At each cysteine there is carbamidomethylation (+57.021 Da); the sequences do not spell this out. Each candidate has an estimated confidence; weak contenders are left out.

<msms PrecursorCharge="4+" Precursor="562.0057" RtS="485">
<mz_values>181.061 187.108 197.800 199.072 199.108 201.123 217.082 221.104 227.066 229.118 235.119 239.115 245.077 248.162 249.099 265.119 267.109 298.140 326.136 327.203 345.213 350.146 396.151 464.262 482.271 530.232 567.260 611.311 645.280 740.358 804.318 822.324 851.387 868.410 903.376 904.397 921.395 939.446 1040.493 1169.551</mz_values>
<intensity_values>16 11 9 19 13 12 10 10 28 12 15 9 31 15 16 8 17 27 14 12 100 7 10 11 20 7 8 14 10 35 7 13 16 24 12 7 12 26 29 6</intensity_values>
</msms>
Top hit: EDVEEHTVHETAQEEHPTK 0.99
PTMs: none; Formula: C93H141N27O38; Precursor mass error: +0.3 ppm; Explained intensity: 80%; Bond coverage: 10 of 18; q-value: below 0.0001; From protein: AMP-activated protein kinase glycogen-binding domain-containing protein (SMACR_07073, A0A8S8ZLW7); Order not fixed by the main ion series: E1-D2, V3-H9, T18-K19
Assignments:
ion	m/z
y3	345.213
y6	740.358
b2	245.077
y9	1040.493
b2-H2O	227.066
y8	939.446
y7	868.410
y4	482.271
internal EH	267.109
internal EH-H2O	249.099
y7-NH3	851.387
y2	248.162
internal HP	235.119
b3-H2O	326.136
y5	611.311
b7-H2O	822.324
internal PT	199.108
b8-H2O	921.395
y3-H2O	327.203
internal VE	229.118
internal TV	201.123
y4-H2O	464.262
internal HT-H2O	221.104
internal EEH	396.151
y11-NH3++	645.280
a2	217.082
internal HT	239.115
y10	1169.551

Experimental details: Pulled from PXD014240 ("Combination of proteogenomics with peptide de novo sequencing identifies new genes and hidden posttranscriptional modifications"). Organism(s): Sordaria macrospora. Sample conditions: strain: R19027 (wild type); genotype: wild type; genome: PRJNA391581; material: mycelium; time: 7 days; medium: BMM liquid medium; method: trypsin digestion, pH 8. Digest: trypsin.